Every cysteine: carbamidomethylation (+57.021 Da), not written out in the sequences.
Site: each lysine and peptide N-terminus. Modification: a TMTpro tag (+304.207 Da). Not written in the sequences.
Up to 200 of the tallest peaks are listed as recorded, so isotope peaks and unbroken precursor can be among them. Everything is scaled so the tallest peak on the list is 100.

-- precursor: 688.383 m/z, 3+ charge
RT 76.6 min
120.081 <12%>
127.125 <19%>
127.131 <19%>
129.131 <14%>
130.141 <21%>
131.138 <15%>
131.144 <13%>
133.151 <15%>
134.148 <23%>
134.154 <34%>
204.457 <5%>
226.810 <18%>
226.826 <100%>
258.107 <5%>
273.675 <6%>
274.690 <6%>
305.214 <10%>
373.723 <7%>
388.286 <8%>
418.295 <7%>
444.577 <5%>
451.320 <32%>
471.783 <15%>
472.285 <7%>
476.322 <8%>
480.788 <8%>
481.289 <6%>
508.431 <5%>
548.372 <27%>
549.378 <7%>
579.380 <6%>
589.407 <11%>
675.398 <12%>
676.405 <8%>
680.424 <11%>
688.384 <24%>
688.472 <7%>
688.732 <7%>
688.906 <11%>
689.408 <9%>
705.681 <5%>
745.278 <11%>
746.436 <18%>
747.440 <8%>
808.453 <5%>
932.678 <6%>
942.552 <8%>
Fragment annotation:
y1	451.320
y2	579.380
y3	680.424
b1	418.295
b4	675.398
b5	746.436
b7-H2O	942.552
precursor 3+	688.384
internal AAD	258.107
tag ion	305.214
tag reporter	127.125
tag reporter	127.131
tag reporter	129.131
tag reporter	130.141
tag reporter	131.138
tag reporter	131.144
tag reporter	133.151
tag reporter	134.148
tag reporter	134.154
b4 13C	676.405
b5 13C	747.440
Candidate sequences:
1. LAADALTMEYTQK - very strong
Mods: only the fixed ones
Calculated monoisotopic mass: 2062.1266 Da
Bond coverage: 6 of 12
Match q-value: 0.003
Neutral mass: 2062.127 Da

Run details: The proteins underwent trypsin digestion. Mass spectrometer used: Orbitrap Fusion Lumos.